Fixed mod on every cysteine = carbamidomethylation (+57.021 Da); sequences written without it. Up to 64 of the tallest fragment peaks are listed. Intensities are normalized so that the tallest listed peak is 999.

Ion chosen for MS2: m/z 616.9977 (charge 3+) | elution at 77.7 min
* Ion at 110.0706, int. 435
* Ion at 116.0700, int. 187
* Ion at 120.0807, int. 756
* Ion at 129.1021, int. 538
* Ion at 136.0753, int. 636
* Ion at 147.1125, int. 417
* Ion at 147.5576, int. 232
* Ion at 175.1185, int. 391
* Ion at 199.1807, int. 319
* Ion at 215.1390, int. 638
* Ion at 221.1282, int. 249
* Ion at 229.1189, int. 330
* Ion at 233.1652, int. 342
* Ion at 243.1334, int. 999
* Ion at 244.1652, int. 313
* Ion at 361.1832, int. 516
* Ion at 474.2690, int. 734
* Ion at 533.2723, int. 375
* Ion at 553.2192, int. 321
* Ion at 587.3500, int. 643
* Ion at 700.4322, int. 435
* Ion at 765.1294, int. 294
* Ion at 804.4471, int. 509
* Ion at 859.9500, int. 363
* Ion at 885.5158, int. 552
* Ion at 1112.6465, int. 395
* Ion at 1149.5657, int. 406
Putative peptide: IEVEEHNLGQILLADR - 0.99
Mods: none; Mass error: -1.5 ppm; Explained intensity: 55%; Source protein: Transmembrane 9 superfamily member (TGME49_290940, S8GHX4); Residues: 82-97; Taxon: Toxoplasma gondii; Precursor neutral mass: 1847.971 Da; Order taken from the database: I1-E2, V3-H6, N7-L8, G9-Q10, A14-D15
Marked peaks: 110.07 is imm. H; 175.12 is y(1); 215.14 is a(2); 229.12 is int EV; 243.13 is b(2); 361.18 is y(3); 474.27 is y(4); 587.35 is y(5); 700.43 is y(6); 859.95 is y(15)-NH3 2+; 885.52 is y(8); 1112.65 is y(10); 1149.57 is b(10)

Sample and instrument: Species: Toxoplasma gondii ME49. Conditions of this sample: strain: ME49; extract: in-gel tryptic digest. Proteolysis was carried out with trypsin. Data were collected on Orbitrap Eclipse.